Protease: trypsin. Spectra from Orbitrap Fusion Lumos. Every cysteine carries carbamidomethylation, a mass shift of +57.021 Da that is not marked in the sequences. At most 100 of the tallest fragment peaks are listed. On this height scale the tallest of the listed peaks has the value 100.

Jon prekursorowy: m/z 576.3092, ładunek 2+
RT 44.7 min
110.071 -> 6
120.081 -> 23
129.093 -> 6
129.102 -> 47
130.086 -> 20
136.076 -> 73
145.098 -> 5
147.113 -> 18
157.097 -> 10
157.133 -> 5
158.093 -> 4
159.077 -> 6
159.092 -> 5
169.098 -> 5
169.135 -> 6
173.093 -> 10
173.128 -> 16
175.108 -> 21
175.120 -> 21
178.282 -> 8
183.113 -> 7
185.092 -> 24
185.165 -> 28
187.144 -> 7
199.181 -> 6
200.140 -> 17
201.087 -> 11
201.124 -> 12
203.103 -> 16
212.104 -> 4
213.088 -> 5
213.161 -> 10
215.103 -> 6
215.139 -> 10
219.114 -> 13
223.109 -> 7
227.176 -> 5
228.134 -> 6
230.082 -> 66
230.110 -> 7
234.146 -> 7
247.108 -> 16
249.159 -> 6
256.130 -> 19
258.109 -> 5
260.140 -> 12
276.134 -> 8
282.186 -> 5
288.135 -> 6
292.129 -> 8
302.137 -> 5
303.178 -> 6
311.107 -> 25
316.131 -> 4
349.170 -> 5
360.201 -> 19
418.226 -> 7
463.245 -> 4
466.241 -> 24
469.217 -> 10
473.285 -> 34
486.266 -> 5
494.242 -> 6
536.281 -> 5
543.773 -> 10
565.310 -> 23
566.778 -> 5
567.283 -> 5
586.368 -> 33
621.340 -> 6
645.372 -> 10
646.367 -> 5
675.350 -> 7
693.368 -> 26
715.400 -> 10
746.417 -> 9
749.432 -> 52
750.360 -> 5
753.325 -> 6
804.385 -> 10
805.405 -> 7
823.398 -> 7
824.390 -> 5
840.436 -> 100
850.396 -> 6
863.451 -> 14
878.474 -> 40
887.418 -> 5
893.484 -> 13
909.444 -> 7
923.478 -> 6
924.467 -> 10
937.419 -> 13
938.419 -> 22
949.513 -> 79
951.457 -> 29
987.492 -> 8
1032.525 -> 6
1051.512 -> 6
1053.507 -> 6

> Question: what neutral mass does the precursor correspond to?
Applying (m/z − 1.00728) × 2 yields 1150.604 Da.

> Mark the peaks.
175.120 [y1], 360.201 [y3], 473.285 [y4], 586.368 [y5], 749.432 [y6], 878.474 [y7], 949.513 [y8], 203.103 [b2], 863.451 [b8], 158.093 [y1-NH3], 185.092 [b2-H2O], 256.130 [b3-H2O], 175.108 [a2], 302.137 [TAE internal], 136.076 [Y immonium]

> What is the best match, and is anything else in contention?
TTAEYLLANR (confident)

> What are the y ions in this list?
y1, y3, y4, y5, y6, y7 and y8.

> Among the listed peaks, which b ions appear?
b2 and b8.

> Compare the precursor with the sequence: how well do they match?
m/z (calc) = 576.3064; error = +4.9 ppm.